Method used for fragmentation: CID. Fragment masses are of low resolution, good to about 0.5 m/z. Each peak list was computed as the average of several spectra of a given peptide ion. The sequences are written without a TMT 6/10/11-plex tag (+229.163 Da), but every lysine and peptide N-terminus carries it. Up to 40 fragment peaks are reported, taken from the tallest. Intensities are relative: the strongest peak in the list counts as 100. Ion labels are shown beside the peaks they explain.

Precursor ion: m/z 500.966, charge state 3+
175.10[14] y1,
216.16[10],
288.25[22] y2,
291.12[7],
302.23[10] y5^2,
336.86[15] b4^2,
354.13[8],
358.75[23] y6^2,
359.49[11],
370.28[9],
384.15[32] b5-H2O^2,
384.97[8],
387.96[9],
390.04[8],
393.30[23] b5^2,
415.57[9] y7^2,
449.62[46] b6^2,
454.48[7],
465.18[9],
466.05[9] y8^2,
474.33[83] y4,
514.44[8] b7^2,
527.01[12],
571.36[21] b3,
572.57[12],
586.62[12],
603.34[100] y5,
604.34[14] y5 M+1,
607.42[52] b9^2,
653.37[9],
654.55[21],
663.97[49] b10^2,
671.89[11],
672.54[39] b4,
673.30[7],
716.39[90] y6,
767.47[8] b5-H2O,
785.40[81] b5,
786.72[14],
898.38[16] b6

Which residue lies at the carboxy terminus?
That is arginine (R).

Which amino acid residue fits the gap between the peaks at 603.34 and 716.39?
For a gap of 113.05, the match is leucine or isoleucine (L/I), with residue mass 113.08.

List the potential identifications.
1. DLITILEDAIR, probability 99%

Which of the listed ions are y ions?
y1, y2, y4, y5, y6, y7 and y8.

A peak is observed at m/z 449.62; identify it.
At m/z 449.62 the ion is b6^2, which denotes the first 6 residues (DLITIL), charge 2+.